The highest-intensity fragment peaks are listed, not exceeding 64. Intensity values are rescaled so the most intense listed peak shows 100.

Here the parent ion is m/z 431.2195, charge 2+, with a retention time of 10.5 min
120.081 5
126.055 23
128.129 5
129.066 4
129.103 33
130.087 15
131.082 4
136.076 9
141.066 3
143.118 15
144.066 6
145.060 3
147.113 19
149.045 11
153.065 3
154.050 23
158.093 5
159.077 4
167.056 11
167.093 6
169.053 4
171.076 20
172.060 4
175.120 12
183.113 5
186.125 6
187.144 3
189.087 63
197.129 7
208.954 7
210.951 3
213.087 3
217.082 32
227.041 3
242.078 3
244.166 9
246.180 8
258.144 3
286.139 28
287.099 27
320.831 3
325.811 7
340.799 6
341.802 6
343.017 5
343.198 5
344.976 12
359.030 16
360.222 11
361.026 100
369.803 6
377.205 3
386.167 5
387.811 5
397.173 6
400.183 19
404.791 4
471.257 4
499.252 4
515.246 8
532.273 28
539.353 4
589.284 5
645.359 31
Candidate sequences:
1) SEID[Carbamidomethyl]NVK (90%)
Modifications: carbamidomethylation on D4 | Chemical formula: C35H60N10O15 | Share of listed intensity explained: 37% | Bonds covered: 5 of 6 | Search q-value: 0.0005 | Source protein: Keratin, type II cytoskeletal 1 (KRT1, P04264) | Residues: 410-416 | Organism: Homo sapiens
Assignments: a2 189.087, y1-H2O 129.103, b2 217.082, y5 645.359, y4 532.273, y1 147.113, int ID[Carbamidomethyl]N 400.183, y1-NH3 130.087, y3 360.222, y2 246.180, y4-NH3 515.246, y3-NH3 343.198, int D[Carbamidomethyl]NV 386.167, int ID[Carbamidomethyl]NV 499.252

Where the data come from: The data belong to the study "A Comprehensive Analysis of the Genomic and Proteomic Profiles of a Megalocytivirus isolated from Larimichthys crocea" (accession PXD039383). Source species: Megalocytivirus sp. Genome sequencing and label-free proteomics of a megalocytivirus strain isolated from large yellow croaker, aimed at cataloguing the viral proteins. One run analyses the supernatant of virus-infected MFF-1 cells and one analyses sucrose-gradient purified virions. The digestion used trypsin. The instrument in this experiment was Q Exactive HF; ions were fragmented by HCD.